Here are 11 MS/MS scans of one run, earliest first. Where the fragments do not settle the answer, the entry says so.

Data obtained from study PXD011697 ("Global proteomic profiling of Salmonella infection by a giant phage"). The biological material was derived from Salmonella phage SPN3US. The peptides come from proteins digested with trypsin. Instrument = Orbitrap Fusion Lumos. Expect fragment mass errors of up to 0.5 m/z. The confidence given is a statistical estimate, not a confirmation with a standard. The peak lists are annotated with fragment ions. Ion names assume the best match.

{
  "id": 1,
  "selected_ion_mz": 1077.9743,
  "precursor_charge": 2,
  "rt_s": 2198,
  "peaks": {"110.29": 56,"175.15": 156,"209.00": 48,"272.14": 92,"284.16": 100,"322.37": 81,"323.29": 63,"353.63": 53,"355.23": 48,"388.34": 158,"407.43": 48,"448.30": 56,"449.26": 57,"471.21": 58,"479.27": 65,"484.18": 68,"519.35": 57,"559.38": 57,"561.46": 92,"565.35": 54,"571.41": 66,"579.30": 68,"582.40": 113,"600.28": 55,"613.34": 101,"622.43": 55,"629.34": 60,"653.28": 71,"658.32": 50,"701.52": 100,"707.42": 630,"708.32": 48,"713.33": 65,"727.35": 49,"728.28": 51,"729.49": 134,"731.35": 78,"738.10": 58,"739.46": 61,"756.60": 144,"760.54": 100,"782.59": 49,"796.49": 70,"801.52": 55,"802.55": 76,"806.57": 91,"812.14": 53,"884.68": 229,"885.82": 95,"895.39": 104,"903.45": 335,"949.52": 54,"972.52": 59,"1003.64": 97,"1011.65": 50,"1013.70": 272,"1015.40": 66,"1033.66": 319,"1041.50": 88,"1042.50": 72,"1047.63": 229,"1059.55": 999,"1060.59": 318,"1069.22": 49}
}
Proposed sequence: no peptide assigned

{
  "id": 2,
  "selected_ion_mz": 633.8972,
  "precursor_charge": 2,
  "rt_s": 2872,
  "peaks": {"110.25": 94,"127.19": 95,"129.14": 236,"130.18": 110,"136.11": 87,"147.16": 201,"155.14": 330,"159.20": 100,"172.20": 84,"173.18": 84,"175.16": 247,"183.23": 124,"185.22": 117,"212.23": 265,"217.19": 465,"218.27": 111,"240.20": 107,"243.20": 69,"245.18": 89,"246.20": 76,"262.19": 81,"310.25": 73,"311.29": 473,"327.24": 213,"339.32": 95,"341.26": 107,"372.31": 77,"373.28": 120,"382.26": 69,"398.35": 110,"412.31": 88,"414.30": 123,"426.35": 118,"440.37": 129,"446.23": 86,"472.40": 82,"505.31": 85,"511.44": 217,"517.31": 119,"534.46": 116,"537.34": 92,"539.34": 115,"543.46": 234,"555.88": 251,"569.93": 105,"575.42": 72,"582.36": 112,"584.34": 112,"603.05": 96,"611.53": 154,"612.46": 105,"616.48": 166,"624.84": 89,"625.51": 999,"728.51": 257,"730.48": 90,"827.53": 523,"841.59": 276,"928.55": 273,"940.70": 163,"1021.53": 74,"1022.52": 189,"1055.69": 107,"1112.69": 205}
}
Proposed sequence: unassigned

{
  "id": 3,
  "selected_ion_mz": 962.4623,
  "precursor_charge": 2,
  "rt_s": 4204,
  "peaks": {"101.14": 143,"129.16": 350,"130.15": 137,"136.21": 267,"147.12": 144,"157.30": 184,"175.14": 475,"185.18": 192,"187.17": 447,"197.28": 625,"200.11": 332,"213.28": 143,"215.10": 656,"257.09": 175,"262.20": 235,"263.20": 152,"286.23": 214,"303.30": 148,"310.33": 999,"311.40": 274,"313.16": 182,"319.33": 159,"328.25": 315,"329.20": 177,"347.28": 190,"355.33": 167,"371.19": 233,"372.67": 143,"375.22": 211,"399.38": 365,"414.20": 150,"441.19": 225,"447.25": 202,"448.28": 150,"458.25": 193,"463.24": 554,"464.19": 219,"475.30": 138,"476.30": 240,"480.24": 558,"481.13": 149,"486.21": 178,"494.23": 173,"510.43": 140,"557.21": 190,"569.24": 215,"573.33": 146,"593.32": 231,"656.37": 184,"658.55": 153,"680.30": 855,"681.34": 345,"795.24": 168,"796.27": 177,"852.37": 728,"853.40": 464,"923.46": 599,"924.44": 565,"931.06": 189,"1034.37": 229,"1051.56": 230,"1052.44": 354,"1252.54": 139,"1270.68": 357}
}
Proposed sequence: no confident match

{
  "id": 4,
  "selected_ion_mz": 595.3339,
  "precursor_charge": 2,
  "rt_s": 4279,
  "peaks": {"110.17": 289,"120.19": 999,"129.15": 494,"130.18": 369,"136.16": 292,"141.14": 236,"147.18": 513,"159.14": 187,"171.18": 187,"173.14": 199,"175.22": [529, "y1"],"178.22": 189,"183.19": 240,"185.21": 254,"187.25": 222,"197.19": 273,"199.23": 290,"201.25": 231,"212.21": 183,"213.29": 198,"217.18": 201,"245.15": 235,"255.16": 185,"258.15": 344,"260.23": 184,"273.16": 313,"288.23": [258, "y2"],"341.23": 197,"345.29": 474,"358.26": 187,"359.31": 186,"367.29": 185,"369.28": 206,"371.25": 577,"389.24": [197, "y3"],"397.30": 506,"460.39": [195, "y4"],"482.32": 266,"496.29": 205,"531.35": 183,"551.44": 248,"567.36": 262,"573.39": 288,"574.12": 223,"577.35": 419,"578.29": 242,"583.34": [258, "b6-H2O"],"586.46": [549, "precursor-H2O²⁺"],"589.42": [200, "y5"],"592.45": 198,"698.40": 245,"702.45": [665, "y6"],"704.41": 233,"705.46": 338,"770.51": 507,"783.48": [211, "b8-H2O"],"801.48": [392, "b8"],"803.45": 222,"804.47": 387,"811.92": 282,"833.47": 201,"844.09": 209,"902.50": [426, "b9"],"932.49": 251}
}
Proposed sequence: MTLAALEATLR
Confidence in the match: 75%
Lower-ranked matches: none found

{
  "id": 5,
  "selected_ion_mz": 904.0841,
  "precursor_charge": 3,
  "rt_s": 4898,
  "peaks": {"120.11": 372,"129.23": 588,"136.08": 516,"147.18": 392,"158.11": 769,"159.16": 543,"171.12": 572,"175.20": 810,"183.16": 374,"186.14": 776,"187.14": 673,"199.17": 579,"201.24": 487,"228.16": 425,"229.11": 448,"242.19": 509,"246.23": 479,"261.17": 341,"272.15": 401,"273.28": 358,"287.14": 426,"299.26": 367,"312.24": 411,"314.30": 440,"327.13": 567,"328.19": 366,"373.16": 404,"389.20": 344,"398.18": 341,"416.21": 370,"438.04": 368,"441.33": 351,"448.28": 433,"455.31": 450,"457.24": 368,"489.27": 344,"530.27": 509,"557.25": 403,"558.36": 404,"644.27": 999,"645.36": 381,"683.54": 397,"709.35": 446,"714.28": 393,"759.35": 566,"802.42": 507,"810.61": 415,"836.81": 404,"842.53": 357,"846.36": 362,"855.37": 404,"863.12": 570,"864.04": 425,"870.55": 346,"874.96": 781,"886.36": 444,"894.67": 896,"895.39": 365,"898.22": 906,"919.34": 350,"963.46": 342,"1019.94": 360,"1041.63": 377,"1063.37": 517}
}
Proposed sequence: no reliable match

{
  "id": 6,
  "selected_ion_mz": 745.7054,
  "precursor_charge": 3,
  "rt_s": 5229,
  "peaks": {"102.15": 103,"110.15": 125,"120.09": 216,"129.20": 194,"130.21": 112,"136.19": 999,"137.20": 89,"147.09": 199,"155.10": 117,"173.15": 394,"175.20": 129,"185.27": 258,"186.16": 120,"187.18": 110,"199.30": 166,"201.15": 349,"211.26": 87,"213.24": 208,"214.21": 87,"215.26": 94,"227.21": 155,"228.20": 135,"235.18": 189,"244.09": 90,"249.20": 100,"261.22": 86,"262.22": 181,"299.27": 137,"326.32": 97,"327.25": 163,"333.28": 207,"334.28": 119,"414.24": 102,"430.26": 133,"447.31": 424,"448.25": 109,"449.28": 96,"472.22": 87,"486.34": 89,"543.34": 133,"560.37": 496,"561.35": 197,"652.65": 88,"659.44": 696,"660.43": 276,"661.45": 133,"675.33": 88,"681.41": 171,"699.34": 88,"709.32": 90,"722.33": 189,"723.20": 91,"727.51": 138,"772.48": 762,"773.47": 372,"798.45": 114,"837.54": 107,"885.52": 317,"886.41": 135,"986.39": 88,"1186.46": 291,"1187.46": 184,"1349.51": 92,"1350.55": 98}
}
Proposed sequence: no peptide assigned

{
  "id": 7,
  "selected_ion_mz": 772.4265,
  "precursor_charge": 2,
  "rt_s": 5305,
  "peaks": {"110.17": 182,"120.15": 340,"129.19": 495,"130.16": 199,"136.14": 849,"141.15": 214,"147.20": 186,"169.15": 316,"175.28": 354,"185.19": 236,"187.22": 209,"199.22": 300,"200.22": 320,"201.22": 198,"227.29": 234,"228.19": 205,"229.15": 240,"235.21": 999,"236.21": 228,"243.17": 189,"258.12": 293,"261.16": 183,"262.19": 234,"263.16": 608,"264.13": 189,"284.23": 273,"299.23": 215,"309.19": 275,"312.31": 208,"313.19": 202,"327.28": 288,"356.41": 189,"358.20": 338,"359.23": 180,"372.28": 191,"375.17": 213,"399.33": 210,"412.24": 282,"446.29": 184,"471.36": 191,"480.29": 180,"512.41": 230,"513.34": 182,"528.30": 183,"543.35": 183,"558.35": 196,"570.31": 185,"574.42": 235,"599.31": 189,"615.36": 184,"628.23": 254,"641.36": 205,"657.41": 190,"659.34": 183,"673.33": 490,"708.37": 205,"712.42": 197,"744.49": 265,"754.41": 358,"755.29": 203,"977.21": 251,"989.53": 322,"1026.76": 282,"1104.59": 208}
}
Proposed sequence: unknown

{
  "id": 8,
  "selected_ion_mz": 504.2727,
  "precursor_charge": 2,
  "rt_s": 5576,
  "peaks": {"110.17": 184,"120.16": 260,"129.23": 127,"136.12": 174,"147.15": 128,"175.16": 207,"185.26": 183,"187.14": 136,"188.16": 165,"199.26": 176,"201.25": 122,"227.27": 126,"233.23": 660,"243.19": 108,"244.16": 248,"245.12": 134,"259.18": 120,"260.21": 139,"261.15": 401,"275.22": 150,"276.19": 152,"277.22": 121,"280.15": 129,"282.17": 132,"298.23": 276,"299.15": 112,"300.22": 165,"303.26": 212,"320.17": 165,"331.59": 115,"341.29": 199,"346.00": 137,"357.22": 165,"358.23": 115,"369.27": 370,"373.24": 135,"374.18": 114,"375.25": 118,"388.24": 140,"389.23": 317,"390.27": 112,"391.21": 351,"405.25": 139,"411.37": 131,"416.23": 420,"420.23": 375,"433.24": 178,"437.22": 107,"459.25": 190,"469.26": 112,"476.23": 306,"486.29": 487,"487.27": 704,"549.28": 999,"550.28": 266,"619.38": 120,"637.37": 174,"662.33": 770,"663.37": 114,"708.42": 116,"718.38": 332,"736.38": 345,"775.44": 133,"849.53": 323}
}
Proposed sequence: unassigned

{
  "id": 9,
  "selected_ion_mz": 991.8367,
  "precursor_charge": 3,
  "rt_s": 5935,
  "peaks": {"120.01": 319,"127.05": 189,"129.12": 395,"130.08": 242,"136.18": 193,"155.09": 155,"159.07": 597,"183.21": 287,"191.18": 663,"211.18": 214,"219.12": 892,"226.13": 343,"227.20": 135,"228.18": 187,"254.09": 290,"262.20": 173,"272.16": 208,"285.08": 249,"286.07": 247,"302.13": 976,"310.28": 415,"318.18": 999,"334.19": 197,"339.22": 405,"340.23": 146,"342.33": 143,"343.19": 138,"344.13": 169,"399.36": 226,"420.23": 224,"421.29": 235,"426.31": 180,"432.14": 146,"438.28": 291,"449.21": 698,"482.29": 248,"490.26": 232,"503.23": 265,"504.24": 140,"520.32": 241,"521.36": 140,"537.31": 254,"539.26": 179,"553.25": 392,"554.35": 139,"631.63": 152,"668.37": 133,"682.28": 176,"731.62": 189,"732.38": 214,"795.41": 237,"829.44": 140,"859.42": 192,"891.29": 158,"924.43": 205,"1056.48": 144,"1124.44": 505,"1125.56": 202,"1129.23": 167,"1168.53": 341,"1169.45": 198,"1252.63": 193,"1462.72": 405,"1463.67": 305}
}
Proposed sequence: none found

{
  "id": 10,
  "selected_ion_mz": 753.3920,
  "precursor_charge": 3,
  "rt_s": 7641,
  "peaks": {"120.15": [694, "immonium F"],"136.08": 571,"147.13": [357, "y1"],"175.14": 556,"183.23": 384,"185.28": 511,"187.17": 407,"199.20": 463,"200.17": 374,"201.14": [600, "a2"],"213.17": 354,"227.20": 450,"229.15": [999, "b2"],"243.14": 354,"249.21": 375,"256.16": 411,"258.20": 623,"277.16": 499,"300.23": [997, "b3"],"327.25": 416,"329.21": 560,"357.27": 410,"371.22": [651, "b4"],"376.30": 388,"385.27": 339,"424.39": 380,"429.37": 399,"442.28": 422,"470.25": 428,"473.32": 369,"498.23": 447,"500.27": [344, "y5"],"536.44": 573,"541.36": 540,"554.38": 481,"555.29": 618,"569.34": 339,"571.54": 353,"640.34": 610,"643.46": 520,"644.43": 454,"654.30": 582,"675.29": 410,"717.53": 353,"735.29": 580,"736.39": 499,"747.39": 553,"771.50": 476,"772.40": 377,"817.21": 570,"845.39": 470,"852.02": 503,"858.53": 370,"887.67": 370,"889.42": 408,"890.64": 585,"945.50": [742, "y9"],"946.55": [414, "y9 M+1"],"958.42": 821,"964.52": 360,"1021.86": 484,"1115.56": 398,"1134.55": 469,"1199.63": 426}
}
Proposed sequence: LDAALQDEVAASEGFLKQPAGK
Confidence in the match: 60%
Lower-ranked matches: none found

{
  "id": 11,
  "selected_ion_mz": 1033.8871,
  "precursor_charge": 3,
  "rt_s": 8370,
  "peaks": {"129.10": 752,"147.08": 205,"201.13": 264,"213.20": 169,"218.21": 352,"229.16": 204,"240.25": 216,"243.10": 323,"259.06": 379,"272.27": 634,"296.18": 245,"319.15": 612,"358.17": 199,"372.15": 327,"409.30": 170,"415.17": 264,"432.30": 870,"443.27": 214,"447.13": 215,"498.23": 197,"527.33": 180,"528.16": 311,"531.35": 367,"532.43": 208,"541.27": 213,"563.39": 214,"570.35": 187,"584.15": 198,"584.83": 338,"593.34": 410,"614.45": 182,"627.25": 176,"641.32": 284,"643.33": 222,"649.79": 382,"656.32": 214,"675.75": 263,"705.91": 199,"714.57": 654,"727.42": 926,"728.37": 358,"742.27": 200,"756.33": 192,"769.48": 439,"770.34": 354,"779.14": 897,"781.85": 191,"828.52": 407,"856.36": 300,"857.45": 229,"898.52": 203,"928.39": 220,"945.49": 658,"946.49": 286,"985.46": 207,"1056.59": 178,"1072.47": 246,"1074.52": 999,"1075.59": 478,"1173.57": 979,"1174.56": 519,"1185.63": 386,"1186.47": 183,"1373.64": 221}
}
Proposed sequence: not identified